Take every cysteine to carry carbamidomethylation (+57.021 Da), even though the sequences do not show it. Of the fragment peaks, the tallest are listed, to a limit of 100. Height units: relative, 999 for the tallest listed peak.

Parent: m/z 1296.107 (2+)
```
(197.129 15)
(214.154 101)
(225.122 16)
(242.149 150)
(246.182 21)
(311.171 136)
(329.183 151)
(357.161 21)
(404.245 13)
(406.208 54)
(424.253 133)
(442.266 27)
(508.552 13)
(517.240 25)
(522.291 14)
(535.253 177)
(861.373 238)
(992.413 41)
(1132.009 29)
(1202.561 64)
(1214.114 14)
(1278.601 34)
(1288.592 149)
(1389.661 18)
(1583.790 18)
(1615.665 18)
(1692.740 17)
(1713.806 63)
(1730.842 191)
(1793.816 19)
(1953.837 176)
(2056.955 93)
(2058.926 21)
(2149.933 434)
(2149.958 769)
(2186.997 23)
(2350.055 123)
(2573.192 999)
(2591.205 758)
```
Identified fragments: 246.182 y2+, 406.208 y3+, 535.253 y4+, 861.373 y7+, 992.413 y8+, 1202.561 y10+, 1692.740 y14+, 1793.816 y15+, 1953.837 y16+, 2149.958 y18+, 1132.009 y19++, 2350.055 y20+, 242.149 b2+, 329.183 b3+, 442.266 b4+, 1389.661 b12+, 1730.842 b15+, 2056.955 b18+, 517.240 y4-H2O+, 225.122 b2-NH3+, 311.171 b3-H2O+, 424.253 b4-H2O+, 522.291 b5-NH3+, 1713.806 b15-NH3+, 214.154 a2+, 2591.205 parent+, 197.129 internal PV, 357.161 internal PVC
Best hit: QLSLPVCTSCSRPIMPNDECVK
Confidence in the match: 99%
Share of listed intensity explained: 68%
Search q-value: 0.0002
From protein: Putative Zn-ribbon RNA-binding protein (NVIE_003370, A0A060HG14)
Neutral mass: 2590.199 Da
Residues the ladder does not order: Q1-L2, P5-V6, S9-R12, P13-I14, P16-D18, V21-K22

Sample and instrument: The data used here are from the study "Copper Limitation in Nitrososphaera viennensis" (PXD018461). Biological source: Nitrososphaera viennensis EN76. Sample details: strain: EN76; material: cells; treatment: copper limitation (TETA chelator); time: 13 days; extract: TRIzol protein extract. Proteins were cut into peptides with trypsin. The instrument used was Q Exactive Plus. Where isotope peaks gave a fragment's charge, it was converted to its singly charged m/z.